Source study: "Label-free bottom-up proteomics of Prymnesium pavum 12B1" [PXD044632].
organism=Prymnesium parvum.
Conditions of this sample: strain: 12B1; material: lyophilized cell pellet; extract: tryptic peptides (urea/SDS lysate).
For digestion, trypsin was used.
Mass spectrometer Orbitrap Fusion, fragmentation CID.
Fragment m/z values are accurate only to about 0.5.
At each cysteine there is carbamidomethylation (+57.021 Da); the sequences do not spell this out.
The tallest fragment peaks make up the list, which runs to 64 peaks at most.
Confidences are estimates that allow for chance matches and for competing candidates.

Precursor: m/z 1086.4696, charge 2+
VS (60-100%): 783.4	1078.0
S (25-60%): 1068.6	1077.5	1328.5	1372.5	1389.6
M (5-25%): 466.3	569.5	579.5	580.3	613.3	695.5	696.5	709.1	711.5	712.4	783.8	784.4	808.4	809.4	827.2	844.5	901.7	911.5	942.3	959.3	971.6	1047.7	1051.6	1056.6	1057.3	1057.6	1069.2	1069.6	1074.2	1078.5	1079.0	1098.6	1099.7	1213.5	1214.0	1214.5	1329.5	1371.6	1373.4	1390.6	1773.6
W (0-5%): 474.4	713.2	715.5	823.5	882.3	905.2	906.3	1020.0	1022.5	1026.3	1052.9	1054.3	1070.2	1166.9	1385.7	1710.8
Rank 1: QRDEAEDDDEADAPVAAAQR (90%)
Formula: C85H134N28O39
Calculated monoisotopic mass: 2170.9363 Da
Explained intensity: 53%
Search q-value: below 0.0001
Source protein: SAP domain-containing protein (AB1Y20_007816, A0AB34IUX6)
Protein positions: 19-38
Protein's organism: Prymnesium parvum
Order not fixed by the main ion series: R2-D7, E10-D12, A13-R20
Matched peaks:
695.5 → y7-NH3 or b12^2
711.5 → b6-H2O
712.4 → y7 or b6-NH3
783.4 → y8
827.2 → b7-NH3
844.5 → b7
942.3 → b8-NH3
959.3 → b8
1022.5 → y19^2
1057.6 → b9-NH3
1077.5 → parent-H2O^2
1098.6 → y11
1099.7 → y11 M+1
1213.5 → y12
1328.5 → y13
1329.5 → y13 M+1
1371.6 → b12-H2O
1372.5 → b12-NH3
1373.4 → b12-NH3 M+1
1389.6 → b12
1390.6 → b12 M+1
1710.8 → b16-NH3